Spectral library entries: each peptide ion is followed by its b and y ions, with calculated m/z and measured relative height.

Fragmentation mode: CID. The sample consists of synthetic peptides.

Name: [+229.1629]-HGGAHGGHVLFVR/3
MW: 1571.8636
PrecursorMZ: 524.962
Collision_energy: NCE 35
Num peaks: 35
175.119 26 y1
211.132 1 y3(2+)
212.629 3 b2(2+)
241.140 1 b3(2+)
274.187 5 y2
276.658 3 b4(2+)
317.208 4 y5(2+)
345.188 43 b5(2+)
367.229 12 b1
373.698 25 b6(2+)
385.737 30 y6(2+)
402.209 24 b7(2+)
414.248 8 y7(2+)
421.256 28 y3
424.251 5 b2
442.759 36 y8(2+)
470.739 76 b8(2+)
481.272 42 b3
511.288 100 y9(2+)
520.273 7 b9(2+)
534.340 66 y4
546.807 7 y10(2+)
552.309 47 b4
575.317 5 y11(2+)
576.815 22 b10(2+)
603.828 32 y12(2+)
633.408 63 y5
650.349 37 b11(2+)
689.368 34 b5
699.883 39 b12(2+)
746.390 8 b6
770.467 20 y6
803.411 16 b7
827.489 24 y7
884.510 41 y8

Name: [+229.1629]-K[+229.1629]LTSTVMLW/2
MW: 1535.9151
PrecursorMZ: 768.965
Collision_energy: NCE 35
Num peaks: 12
318.181 2 y2
495.323 10 b5(2+)
544.858 40 b6(2+)
587.428 2 b1
610.378 100 b7(2+)
666.920 82 b8(2+)
700.512 2 b2
736.370 2 y6
989.640 1 b5
1088.708 5 b6
1219.748 5 b7
1332.833 1 b8

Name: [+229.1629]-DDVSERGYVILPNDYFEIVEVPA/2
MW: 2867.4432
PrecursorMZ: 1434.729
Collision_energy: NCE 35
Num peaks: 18
460.224 2 b2
738.898 2 b11(2+)
775.367 1 b5
901.960 11 b14(2+)
931.468 2 b6
983.491 2 b15(2+)
1057.026 3 b16(2+)
1121.547 17 b17(2+)
1151.553 2 b8
1178.089 18 b18(2+)
1227.623 14 b19(2+)
1250.621 6 b9
1292.144 49 b20(2+)
1341.679 100 b21(2+)
1363.706 13 b10
1390.205 2 b22(2+)
1476.790 26 b11
1802.912 7 b14

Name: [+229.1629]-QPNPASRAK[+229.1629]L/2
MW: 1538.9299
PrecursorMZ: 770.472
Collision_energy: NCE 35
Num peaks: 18
358.229 44 b1
486.314 3 y7(2+)
489.360 3 y2
490.777 2 b7(2+)
526.296 2 b8(2+)
560.397 5 y3
569.324 11 b3
591.861 37 y9(2+)
704.925 19 b9(2+)
716.498 2 y4
737.414 6 b5
803.530 3 y5
874.567 2 y6
971.620 15 y7
980.547 3 b7
1051.585 3 b8
1085.663 3 y8
1182.716 100 y9

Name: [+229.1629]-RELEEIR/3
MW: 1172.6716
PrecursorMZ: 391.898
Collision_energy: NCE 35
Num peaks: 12
175.119 8 y1
193.639 3 b1(2+)
258.161 6 b2(2+)
273.648 2 y4(2+)
288.203 44 y2
314.703 3 b3(2+)
379.224 17 b4(2+)
417.246 8 y3
443.745 100 b5(2+)
500.287 12 b6(2+)
546.288 7 y4
659.372 4 y5

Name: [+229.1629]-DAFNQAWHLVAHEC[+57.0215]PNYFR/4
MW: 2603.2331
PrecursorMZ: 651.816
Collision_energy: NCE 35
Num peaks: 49
243.129 2 y3(2+)
322.187 6 y2
345.197 8 b1
348.677 15 y5(2+)
374.831 2 y8(3+)
416.234 28 b2
428.692 6 y6(2+)
469.228 1 y11(3+)
485.251 7 y3
493.213 3 y7(2+)
514.914 21 y12(3+)
540.614 28 b12(3+)
561.743 14 y8(2+)
563.303 36 b3
576.940 21 y13(3+)
583.628 26 b13(3+)
597.261 9 y9(2+)
599.294 11 y4
600.293 26 b8(2+)
600.619 26 y14(3+)
636.972 84 b14(3+)
643.306 9 y15(3+)
656.835 17 b9(2+)
677.346 17 b4
681.320 4 y16(3+)
696.346 100 y5
703.338 54 y11(2+)
706.370 32 b10(2+)
707.337 12 b16(3+)
741.888 85 b11(2+)
754.022 4 y18(3+)
761.692 14 b17(3+)
771.867 97 y12(2+)
805.404 18 b5
810.418 34 b12(2+)
856.377 52 y6
864.907 87 y13(2+)
874.939 21 b13(2+)
876.441 48 b6
900.425 35 y14(2+)
954.954 4 b14(2+)
964.455 4 y15(2+)
985.420 22 y7
1021.476 1 y16(2+)
1062.521 19 b7
1122.479 7 y8
1193.516 9 y9
1292.584 6 y10
1405.668 2 y11

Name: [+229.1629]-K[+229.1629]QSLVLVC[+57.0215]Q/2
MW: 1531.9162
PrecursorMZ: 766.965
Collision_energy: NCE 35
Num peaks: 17
307.107 11 y2
406.175 2 y3
458.305 16 b4(2+)
507.839 52 b5(2+)
519.260 2 y4
564.381 100 b6(2+)
587.428 4 b1
613.915 81 b7(2+)
618.328 1 y5
693.931 35 b8(2+)
715.487 3 b2
802.519 2 b3
915.603 9 b4
1014.671 22 b5
1127.755 21 b6
1226.824 31 b7
1386.854 2 b8

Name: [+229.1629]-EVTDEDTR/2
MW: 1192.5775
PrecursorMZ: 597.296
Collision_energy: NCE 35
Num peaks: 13
175.119 1 y1
276.167 74 y2
359.213 2 b1
391.194 2 y3
458.281 2 b2
520.236 17 y4
559.329 2 b3
674.356 23 b4
736.311 1 y6
803.398 4 b5
835.379 2 y7
918.425 100 b6
1019.473 2 b7

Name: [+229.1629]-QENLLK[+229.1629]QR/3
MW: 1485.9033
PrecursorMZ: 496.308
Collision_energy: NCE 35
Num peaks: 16
175.119 14 y1
303.178 4 y2
330.721 6 y3(2+)
358.229 15 b1
387.263 7 y4(2+)
443.805 11 y5(2+)
500.827 7 y6(2+)
565.348 27 y7(2+)
592.874 75 b6(2+)
601.314 41 b3
656.903 100 b7(2+)
660.435 5 y3
714.398 27 b4
773.519 3 y4
827.482 6 b5
1129.689 1 y7

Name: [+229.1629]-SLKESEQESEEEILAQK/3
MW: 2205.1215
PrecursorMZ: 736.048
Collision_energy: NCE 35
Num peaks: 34
230.150 26 y4(2+)
317.202 11 b1
344.216 11 b4(2+)
346.208 26 y3
430.286 32 b2
452.253 5 b6(2+)
459.293 32 y4
516.282 11 b7(2+)
523.772 100 y9(2+)
558.381 79 b3
572.377 32 y5
580.803 21 b8(2+)
588.293 11 y10(2+)
624.319 16 b9(2+)
687.424 42 b4
688.841 63 b10(2+)
701.419 53 y6
716.844 21 y12(2+)
753.362 16 b11(2+)
760.360 100 y13(2+)
774.456 11 b5
817.883 84 b12(2+)
830.462 37 y7
874.425 74 b13(2+)
903.498 26 b6
930.967 37 b14(2+)
959.504 26 y8
966.486 16 b15(2+)
1030.515 16 b16(2+)
1031.557 16 b7
1046.536 53 y9
1160.600 5 b8
1175.579 21 y10
1303.638 5 y11

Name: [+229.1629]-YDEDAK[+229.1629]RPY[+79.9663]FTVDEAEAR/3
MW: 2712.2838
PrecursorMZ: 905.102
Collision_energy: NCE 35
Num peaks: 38
345.656 1 y6(2+)
375.199 2 y3
393.234 4 b1
446.236 12 y4
508.260 40 b2
575.278 51 y5
590.816 7 b6(2+)
637.303 9 b3
668.867 65 b7(2+)
689.290 3 y11(2+)
690.305 5 y6
717.393 6 b8(2+)
752.330 85 b4
767.340 12 y12(2+)
789.374 7 y7
823.367 12 b5
838.908 5 b9(2+)
890.421 10 y8
912.442 2 b10(2+)
945.969 4 y13(2+)
962.966 1 b11(2+)
981.488 100 y14(2+)
1012.500 6 b12(2+)
1037.490 3 y9
1039.001 7 y15(2+)
1070.014 66 b13(2+)
1103.523 23 y16(2+)
1134.535 16 b14(2+)
1161.036 2 y17(2+)
1170.053 5 b15(2+)
1180.625 6 b6
1234.575 49 b16(2+)
1270.093 12 b17(2+)
1280.520 7 y10
1336.726 4 b7
1377.572 26 y11
1433.779 3 b8
1533.673 1 y12

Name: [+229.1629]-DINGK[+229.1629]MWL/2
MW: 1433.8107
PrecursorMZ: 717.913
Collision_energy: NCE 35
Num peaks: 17
318.181 2 y2
345.197 33 b1
432.254 1 y5(2+)
458.281 9 b2
489.276 3 y6(2+)
493.805 31 b5(2+)
545.818 24 y7(2+)
559.326 65 b6(2+)
572.324 14 b3
629.346 11 b4
652.365 100 b7(2+)
806.480 4 y4
863.501 14 y5
977.544 25 y6
986.604 2 b5
1090.628 20 y7
1117.644 2 b6